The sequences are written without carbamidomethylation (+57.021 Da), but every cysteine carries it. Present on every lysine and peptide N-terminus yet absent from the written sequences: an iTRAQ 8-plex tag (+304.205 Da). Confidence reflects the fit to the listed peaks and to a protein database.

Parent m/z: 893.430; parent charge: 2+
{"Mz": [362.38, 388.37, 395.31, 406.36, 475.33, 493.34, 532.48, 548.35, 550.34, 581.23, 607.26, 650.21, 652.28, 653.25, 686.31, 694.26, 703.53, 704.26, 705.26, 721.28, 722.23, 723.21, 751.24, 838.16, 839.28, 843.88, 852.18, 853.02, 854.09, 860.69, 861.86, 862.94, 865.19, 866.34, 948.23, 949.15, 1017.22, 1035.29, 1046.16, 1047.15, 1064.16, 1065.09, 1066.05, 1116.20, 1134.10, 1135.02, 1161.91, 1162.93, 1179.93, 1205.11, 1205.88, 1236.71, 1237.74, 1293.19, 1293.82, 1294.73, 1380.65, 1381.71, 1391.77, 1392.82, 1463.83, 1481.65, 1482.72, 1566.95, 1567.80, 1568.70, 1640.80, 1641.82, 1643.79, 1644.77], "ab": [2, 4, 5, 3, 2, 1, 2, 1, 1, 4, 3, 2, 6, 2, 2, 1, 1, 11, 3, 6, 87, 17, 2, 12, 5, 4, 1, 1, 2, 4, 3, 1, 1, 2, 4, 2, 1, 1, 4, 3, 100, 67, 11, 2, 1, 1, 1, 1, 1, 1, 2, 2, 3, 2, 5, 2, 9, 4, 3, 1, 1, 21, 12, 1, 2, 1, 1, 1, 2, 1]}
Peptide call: TSGGDPESVAGEYGR [0.99]
Modified residues: only the fixed ones
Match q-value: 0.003
Order not fixed by the main ion series: S2-G3, P6-E7, G11-E12, Y13-R15
Labelled peaks: 395.31 (y3) | 581.23 (y5) | 652.28 (y6) | 751.24 (y7) | 838.16 (y8) | 1064.16 (y10) | 1236.71 (y12) | 1380.65 (y14) | 406.36 (b1) | 607.26 (b4) | 722.23 (b5) | 948.23 (b7) | 1391.77 (b12) | 704.26 (b5-H2O) | 653.25 (y6 M+1) | 705.26 (b5-H2O M+1) | 723.21 (b5 M+1) | 839.28 (y8 M+1) | 949.15 (b7 M+1) | 1065.09 (y10 M+1) | 1381.71 (y14 M+1) | 1392.82 (b12 M+1)

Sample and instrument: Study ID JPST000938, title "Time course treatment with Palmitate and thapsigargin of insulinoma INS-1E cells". Organism: Rattus rattus. Recorded for this sample: material: INS-1E insulinoma cells; strain: INS-1E. The protein sample was treated with trypsin for digestion. The measurements used LTQ Orbitrap Velos as the mass spectrometer and CID for fragmentation. The fragment scans are low resolution (about ±0.5 m/z).